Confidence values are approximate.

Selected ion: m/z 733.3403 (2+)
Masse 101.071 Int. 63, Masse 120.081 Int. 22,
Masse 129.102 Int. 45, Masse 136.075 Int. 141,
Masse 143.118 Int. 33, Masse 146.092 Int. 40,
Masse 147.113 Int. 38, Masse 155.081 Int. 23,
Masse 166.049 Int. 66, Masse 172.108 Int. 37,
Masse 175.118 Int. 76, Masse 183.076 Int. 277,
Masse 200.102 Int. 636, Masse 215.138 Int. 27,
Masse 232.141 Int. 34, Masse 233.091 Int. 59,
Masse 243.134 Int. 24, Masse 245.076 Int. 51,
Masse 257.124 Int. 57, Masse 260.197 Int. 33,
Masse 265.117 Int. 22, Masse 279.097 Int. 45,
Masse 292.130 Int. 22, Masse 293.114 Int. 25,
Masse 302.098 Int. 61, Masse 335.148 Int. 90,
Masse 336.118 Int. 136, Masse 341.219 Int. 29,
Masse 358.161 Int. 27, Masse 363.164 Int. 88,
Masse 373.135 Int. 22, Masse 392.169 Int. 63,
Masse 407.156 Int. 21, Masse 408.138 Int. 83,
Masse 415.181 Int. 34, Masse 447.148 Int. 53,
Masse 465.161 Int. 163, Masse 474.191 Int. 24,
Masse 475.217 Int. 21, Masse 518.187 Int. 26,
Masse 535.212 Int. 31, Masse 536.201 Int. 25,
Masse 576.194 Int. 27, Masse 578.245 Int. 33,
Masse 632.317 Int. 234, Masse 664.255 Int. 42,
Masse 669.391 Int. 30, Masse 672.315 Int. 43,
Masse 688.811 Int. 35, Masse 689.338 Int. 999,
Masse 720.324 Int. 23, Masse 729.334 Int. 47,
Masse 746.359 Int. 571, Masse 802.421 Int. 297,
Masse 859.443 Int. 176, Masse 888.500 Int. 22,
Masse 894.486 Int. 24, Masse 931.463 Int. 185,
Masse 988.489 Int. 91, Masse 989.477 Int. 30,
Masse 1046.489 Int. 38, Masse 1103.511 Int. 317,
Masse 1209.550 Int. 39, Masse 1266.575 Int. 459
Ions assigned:
m/z 689.338: y6
m/z 200.102: b2
m/z 1266.575: y10
m/z 1103.511: y9
m/z 802.421: y7
m/z 183.076: b2-NH3
m/z 632.317: y5
m/z 931.463: y8
m/z 465.161: internal-YD[Carbamidomethyl]E
m/z 136.075: Imm-Y
m/z 336.118: internal-YD[Carbamidomethyl]
m/z 335.148: y2
m/z 363.164: b3
m/z 175.118: y1
m/z 101.071: Imm-Q
m/z 302.098: internal-D[Carbamidomethyl]E
m/z 447.148: internal-YD[Carbamidomethyl]E-H2O
m/z 672.315: y6-NH3
m/z 664.255: b5
m/z 172.108: a2
m/z 688.811: y11-H2O^2
m/z 415.181: internal-D[Carbamidomethyl]EI
m/z 578.245: internal-YD[Carbamidomethyl]EI
m/z 535.212: b4
m/z 215.138: internal-EI-CO
m/z 518.187: b4-NH3
m/z 243.134: internal-EI
m/z 155.081: internal-GP
m/z 292.130: internal-QY
Shortlist: {"AQYD[Carbamidomethyl]EIGPSIC[Carbamidomethyl]R": "leaning"}
Precursor neutral mass: 1464.666 Da

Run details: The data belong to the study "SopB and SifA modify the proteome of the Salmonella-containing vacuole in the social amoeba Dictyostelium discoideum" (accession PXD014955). Organisms in this study: Dictyostelium discoideum and Salmonella enterica subsp. enterica serovar Typhimurium str. 14028S. enzyme=trypsin. Spectra from Q Exactive, fragmentation method HCD.